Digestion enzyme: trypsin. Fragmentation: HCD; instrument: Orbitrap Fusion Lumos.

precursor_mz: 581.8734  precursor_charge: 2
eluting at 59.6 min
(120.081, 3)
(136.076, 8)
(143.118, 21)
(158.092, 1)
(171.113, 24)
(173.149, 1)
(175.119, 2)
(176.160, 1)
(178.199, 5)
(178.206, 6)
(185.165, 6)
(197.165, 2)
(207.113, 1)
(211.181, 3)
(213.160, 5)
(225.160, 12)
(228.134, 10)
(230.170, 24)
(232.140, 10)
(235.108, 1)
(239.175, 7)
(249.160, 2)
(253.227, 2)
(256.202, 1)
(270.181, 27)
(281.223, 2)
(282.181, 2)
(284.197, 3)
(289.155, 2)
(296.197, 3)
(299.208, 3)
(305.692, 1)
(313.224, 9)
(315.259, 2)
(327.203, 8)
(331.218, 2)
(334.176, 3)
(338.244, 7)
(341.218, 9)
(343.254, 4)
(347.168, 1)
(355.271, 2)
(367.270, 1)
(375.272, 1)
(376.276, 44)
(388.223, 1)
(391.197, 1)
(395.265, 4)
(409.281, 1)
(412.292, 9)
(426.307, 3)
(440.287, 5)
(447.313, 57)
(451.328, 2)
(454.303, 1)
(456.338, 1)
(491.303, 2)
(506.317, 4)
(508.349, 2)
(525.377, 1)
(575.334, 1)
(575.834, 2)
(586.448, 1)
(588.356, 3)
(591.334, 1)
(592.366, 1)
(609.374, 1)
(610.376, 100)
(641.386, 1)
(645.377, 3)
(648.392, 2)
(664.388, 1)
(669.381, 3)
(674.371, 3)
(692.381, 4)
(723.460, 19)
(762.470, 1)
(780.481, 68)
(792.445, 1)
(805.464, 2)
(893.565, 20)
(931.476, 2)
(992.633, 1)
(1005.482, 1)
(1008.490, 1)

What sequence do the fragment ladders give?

From precursor m/z 581.8734 and charge 2+, the neutral mass comes to 1161.732 Da.

y series, read from the C-terminus, starting from water plus a proton (19.018):
y1 376.276: +357.258 = K(+229.16)
y2 447.313: +71.037 = A
y3 610.376: +163.063 = Y
y4 723.460: +113.084 = L/I
y5 780.481: +57.021 = G
y6 893.565: +113.084 = L/I
y7 992.633: +99.068 = V
Whole peptide (MH+) minus the last y ion: 170.11 = a gap consistent with A + V, or G + L/I

Reading the b ions from the N-terminus, with a proton (1.007) as the start:
b2 171.113: +170.106 = a gap consistent with A + V, or G + L/I
b3 270.181: +99.068 = V
b5 440.287: +170.106 = a gap consistent with A + V, or G + L/I

From these steps alone: <170.106>VLGLYAK(+229.16). I and L are not distinguished.

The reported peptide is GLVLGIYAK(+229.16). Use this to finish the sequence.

Gap 170.106 -> GL (170.106)
The peptide's calculated mass is 1161.732 Da.

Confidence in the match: 99%
Peak labels:
- 136.076: imm(Y)
- 143.118: a2
- 171.113: b2
- 185.165: internal LV-CO
- 207.113: internal YA-CO
- 213.160: internal LV
- 230.170: intact tag
- 235.108: internal YA
- 270.181: b3
- 284.197: internal LGI
- 334.176: internal GIY
- 376.276: y1
- 412.292: a5
- 440.287: b5
- 447.313: y2
- 592.366: y3-H2O
- 610.376: y3
- 723.460: y4
- 780.481: y5
- 893.565: y6
- 992.633: y7